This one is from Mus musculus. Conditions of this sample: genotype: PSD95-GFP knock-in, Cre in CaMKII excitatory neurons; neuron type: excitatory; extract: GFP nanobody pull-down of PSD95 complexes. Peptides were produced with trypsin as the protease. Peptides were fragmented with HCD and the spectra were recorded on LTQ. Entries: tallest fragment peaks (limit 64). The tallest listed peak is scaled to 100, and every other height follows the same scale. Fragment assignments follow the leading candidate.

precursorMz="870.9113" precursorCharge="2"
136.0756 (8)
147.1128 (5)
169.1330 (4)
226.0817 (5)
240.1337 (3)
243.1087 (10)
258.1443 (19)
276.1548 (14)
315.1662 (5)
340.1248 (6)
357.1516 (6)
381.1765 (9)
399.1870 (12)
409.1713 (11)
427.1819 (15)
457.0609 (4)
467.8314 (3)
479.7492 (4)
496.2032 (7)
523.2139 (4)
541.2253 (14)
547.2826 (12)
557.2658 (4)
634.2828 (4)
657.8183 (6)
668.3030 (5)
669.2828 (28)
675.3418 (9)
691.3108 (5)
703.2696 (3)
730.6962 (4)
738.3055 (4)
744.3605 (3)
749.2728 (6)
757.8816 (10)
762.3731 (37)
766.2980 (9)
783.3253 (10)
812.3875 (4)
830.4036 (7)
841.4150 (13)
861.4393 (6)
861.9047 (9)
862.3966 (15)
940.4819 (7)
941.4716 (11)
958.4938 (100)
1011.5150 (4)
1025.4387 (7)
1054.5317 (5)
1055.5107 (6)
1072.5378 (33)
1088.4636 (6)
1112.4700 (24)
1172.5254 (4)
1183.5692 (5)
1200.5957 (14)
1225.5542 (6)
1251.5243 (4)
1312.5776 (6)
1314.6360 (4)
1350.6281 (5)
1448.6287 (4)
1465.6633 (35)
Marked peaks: y1 at 147.1128, int. NQ at 243.1087, y2-H2O at 258.1443, y2 at 276.1548, int. SLN at 315.1662, int. NQN at 357.1516, a4 at 399.1870, b4-H2O at 409.1713, b4 at 427.1819, y8^2 at 479.7492, b5-H2O at 523.2139, b5 at 541.2253, y4 at 547.2826, y11^2 at 657.8183, b6 at 669.2828, y5 at 675.3418, y6-H2O at 744.3605, y13^2 at 757.8816, y6 at 762.3731, b7-NH3 at 766.2980, b7 at 783.3253, y7 at 861.4393, p-H2O^2 at 861.9047, p-NH3^2 at 862.3966, y8-H2O at 940.4819, y8-NH3 at 941.4716, y8 at 958.4938, y9-H2O at 1054.5317, y9-NH3 at 1055.5107, y9 at 1072.5378, y10-NH3 at 1183.5692, y10 at 1200.5957, y11 at 1314.6360, b12 at 1350.6281, b13-NH3 at 1448.6287, b13 at 1465.6633
Possible sequences:
#1 [-17.0265]-QDSLNQNPVSQRDEK (0.99)
Monoisotopic mass: 1739.8075 Da; Mass error: +0.3 ppm; Share of listed intensity explained: 75%; Bond coverage: 12 of 14; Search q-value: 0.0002; Source protein: Glutamate receptor ionotropic, NMDA 2A (Grin2a, P35436); Protein positions: 1023-1037; Protein's organism: Mus musculus; Neutral mass: 1739.808 Da